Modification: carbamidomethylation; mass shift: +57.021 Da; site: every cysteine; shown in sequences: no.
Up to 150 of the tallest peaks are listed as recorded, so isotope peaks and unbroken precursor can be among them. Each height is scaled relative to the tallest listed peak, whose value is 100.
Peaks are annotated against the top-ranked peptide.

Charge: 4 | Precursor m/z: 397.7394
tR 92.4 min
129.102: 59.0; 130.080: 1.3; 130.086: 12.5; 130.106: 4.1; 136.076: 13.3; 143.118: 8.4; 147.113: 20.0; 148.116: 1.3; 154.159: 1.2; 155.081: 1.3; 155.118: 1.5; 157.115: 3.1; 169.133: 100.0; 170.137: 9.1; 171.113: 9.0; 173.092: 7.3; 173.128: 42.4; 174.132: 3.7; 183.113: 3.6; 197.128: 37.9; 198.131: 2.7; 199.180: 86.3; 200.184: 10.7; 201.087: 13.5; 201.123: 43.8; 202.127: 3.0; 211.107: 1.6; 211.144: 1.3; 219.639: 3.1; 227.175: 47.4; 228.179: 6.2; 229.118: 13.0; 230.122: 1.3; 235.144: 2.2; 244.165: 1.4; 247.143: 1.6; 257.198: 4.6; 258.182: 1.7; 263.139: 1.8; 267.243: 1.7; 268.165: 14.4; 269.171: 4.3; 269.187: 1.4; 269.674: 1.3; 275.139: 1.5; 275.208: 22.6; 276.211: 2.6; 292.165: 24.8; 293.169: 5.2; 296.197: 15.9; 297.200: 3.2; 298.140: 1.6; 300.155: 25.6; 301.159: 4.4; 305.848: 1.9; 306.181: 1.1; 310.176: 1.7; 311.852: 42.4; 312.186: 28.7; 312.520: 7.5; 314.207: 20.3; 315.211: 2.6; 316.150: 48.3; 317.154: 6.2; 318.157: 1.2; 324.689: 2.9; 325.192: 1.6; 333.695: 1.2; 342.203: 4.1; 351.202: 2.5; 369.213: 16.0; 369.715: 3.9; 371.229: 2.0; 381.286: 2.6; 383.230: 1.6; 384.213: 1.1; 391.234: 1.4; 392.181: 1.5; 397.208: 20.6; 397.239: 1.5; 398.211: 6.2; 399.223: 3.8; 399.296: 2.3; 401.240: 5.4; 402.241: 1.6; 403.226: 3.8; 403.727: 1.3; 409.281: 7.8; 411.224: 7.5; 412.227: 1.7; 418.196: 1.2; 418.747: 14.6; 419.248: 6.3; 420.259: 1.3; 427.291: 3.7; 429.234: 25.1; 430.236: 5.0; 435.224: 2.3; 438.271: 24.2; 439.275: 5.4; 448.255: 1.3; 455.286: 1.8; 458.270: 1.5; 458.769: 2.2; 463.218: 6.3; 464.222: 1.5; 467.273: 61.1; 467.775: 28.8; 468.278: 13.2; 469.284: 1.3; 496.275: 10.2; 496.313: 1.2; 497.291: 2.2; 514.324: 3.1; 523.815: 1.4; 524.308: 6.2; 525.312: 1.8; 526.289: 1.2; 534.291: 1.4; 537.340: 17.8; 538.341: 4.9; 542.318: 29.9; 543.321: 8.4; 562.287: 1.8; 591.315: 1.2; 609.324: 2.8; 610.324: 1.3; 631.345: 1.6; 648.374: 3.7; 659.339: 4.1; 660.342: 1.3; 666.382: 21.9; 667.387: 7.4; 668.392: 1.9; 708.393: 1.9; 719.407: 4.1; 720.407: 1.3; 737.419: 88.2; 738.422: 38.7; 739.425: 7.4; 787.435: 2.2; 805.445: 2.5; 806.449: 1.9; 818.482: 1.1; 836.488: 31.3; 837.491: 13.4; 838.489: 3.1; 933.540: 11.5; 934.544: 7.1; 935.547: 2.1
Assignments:
147.113,y1
275.208,y2
438.271,y3
219.639,y3^2+
537.340,y4
666.382,y5
333.695,y5^2+
737.419,y6
369.213,y6^2+
836.488,y7
418.747,y7^2+
933.540,y8
467.273,y8^2+
311.852,y8^3+
523.815,y9^2+
227.175,b2
314.207,b3
427.291,b4
542.318,b5
129.102,y1-18
130.086,y1-17
257.198,y2-18
258.182,y2-17
420.259,y3-18
648.374,y5-18
324.689,y5-18^2+
719.407,y6-18
818.482,y7-18
458.270,y8-18^2+
296.197,b3-18
409.281,b4-18
524.308,b5-18
199.180,a2
399.296,a4
514.324,a5
143.118,int. VA-28
169.133,int. PV-28
171.113,int. VA
173.092,int. AE-28
173.128,int. IS-28
183.113,int. IS-18
197.128,int. PV
201.087,int. AE
201.123,int. IS
211.144,int. LP
229.118,int. LD
235.144,int. VY-28
263.139,int. VY
268.165,int. PVA
292.165,int. YK
298.140,int. SLD-18
300.155,int. VAE
316.150,int. SLD
342.203,int. LDL
391.234,int. VYK
392.181,int. EVY
397.208,int. PVAE
399.223,int. VAEV
429.234,int. ISLD
463.218,int. AEVY
496.275,int. PVAEV
659.339,int. PVAEVY
136.076,immonium Y
130.106,y1-18 M+1
148.116,y1 M+1
170.137,int. PV-28 M+1
174.132,int. IS-28 M+1
198.131,int. PV M+1
200.184,a2 M+1
202.127,int. IS M+1
228.179,b2 M+1
230.122,int. LD M+1
269.171,int. PVA M+1
276.211,y2 M+1
293.169,int. YK M+1
297.200,b3-18 M+1
301.159,int. VAE M+1
312.186,y8^3+ M+1
312.520,y8^3+ M+2
315.211,b3 M+1
317.154,int. SLD M+1
318.157,int. SLD M+2
325.192,y5-18^2+ M+1
369.715,y6^2+ M+1
398.211,int. PVAE M+1
419.248,y7^2+ M+1
430.236,int. ISLD M+1
439.275,y3 M+1
464.222,int. AEVY M+1
467.775,y8^2+ M+1
468.278,y8^2+ M+2
525.312,b5-18 M+1
538.341,y4 M+1
543.321,b5 M+1
660.342,int. PVAEVY M+1
667.387,y5 M+1
668.392,y5 M+2
720.407,y6-18 M+1
738.422,y6 M+1
739.425,y6 M+2
837.491,y7 M+1
838.489,y7 M+2
934.544,y8 M+1
935.547,y8 M+2
Peptide candidates:
1. IISLDLPVAEVYKK 0.99
Molecular formula: C75H126N16O21
Monoisotopic mass: 1586.9283 Da
Precursor error: +0.1 ppm
Matched intensity: 94%
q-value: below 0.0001
Precursor neutral mass: 1586.928 Da
Residues whose order the peaks leave open: none

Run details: Protein cleavage by trypsin. These are HCD spectra acquired on Orbitrap Exploris 480.